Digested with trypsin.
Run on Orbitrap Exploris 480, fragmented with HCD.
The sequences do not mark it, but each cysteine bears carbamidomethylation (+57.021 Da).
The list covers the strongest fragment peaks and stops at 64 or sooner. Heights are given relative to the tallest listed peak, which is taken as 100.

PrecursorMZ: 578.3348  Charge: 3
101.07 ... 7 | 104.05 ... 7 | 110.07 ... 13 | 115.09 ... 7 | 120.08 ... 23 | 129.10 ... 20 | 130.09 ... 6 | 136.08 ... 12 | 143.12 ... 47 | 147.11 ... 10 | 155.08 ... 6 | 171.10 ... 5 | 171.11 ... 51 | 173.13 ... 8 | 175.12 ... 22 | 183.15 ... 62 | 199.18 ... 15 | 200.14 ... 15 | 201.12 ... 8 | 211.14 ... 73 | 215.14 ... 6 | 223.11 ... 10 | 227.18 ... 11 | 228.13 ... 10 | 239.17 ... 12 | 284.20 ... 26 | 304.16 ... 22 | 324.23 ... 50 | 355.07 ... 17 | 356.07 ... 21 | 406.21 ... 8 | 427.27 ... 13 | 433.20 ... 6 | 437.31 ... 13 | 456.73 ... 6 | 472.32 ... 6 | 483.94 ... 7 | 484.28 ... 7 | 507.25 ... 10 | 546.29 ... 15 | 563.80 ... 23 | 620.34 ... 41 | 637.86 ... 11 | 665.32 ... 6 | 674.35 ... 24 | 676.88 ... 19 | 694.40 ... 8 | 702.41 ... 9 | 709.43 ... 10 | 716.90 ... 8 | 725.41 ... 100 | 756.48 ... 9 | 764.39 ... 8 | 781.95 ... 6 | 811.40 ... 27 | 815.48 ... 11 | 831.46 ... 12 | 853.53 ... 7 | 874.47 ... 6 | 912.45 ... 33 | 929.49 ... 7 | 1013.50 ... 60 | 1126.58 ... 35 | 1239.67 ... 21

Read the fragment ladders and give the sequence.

The precursor at m/z 578.3348, charge 3+, has a neutral mass of 1731.983 Da.

Series: y; read from: C-terminus; start: water plus a proton (19.018):
y1 175.12: +156.10 = R
y2 304.16: +129.04 = E
y3 433.20: +129.04 = E
y4 546.29: +113.09 = L/I
y5 674.35: +128.06 = Q
y6 811.40: +137.05 = H
y7 912.45: +101.05 = T
y8 1013.50: +101.05 = T
y9 1126.58: +113.08 = L/I
y10 1239.67: +113.09 = L/I
Remainder from the last y ion to MH+: 493.32 = a gap that this step does not resolve

With a proton (1.007) as the starting point, the b ladder from the N-terminus reads:
b2 171.11: +170.10 = a gap that fits A + V, or G + L/I (order open)
b3 284.20: +113.09 = L/I

From b 284.20, y 1239.67 and the neutral mass: 210.13 = a gap that fits L/I + P (order open)

Sequence with mass gaps: [170.10 Da]L[210.13 Da]LLTTHQLEER. I and L are not distinguished.

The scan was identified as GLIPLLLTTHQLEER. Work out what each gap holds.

170.10: GL, 170.106 by calculation
210.13: PL, 210.137 by calculation
The peptide's calculated mass is 1731.988 Da.

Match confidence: 0.99
Fragment annotation: imm(Q) at 101.07; imm(H) at 110.07; a(2) at 143.12; b(2) at 171.11; y(1) at 175.12; internal-IP-CO at 183.15; internal-LI-CO at 199.18; internal-IP at 211.14; internal-LT at 215.14; internal-LI at 227.18; b(3) at 284.20; y(2) at 304.16; internal-LIP at 324.23; y(6)++ at 406.21; y(3) at 433.20; internal-LIPL at 437.31; y(7)++ at 456.73; y(12)+++ at 483.94; y(8)++ at 507.25; y(4) at 546.29; y(9)++ at 563.80; y(10)++ at 620.34; y(5) at 674.35; y(11)++ at 676.88; y(12)++ at 725.41; y(13)++ at 781.95; y(6) at 811.40; y(7) at 912.45; y(8) at 1013.50; y(9) at 1126.58; y(10) at 1239.67